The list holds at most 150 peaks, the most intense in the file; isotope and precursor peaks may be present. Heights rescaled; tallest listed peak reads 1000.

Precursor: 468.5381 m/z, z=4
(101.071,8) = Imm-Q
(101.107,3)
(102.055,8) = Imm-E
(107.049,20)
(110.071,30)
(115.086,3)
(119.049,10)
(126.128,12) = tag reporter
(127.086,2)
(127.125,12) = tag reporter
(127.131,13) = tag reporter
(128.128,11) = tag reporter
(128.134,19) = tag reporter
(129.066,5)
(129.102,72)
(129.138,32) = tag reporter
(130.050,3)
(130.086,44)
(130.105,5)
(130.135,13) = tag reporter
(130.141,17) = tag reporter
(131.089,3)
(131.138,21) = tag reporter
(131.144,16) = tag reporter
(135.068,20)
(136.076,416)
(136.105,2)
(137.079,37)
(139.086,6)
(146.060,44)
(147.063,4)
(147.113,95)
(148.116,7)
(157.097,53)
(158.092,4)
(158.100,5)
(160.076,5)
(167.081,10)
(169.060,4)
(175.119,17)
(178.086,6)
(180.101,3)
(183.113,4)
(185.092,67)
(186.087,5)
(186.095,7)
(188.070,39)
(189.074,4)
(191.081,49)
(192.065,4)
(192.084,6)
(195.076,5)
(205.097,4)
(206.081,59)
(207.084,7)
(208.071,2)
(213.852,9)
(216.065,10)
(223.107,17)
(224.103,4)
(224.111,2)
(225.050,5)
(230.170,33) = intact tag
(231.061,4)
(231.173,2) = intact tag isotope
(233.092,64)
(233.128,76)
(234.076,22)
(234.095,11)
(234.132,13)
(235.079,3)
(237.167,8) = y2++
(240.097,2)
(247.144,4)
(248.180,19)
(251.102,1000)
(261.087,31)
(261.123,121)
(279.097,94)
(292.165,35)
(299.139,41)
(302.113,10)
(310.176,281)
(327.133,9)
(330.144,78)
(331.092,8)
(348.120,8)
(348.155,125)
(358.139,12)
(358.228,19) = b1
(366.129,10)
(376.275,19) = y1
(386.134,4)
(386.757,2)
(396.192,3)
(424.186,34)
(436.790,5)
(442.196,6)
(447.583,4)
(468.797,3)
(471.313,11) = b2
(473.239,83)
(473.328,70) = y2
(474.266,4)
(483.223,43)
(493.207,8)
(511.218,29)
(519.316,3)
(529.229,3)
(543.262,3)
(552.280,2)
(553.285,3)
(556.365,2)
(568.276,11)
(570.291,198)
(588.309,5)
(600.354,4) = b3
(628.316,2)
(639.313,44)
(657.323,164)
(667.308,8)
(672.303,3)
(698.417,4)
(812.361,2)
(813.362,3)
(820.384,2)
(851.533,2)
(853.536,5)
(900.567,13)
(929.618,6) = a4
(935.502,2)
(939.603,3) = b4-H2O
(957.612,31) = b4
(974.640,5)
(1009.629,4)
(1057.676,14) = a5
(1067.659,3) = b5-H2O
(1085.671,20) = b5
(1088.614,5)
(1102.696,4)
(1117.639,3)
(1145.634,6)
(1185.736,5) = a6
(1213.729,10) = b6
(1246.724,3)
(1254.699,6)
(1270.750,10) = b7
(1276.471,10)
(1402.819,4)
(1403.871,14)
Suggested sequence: (tmt)-QLEK(tmt)QQGQPK(tmt), probability 0.90
Chemical formula: C74[13C]12H146N19[15N]3O23 | Theoretical neutral mass: 1870.1245 Da | Mass error: -0.6 ppm | Share of listed intensity explained: 10% | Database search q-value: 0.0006 | Protein: Involucrin (IVL, P07476) | Location: 375-384 | Organism: Homo sapiens | Residues whose order the peaks leave open: none

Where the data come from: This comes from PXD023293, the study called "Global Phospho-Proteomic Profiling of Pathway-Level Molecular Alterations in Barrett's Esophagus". Origin (species): Homo sapiens. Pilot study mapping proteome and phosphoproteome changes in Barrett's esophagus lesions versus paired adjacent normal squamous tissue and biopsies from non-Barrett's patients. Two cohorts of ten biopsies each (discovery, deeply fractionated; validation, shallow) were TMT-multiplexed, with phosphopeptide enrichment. The sample: material: esophageal biopsy; multiplexed: Barrett's esophagus, paired adjacent normal and non-Barrett's control biopsies. Cleavage enzyme: trypsin. Tandem mass spectra were obtained on Q Exactive HF-X. Fragment peaks have been charge-reduced to 1+ wherever their charge could be determined.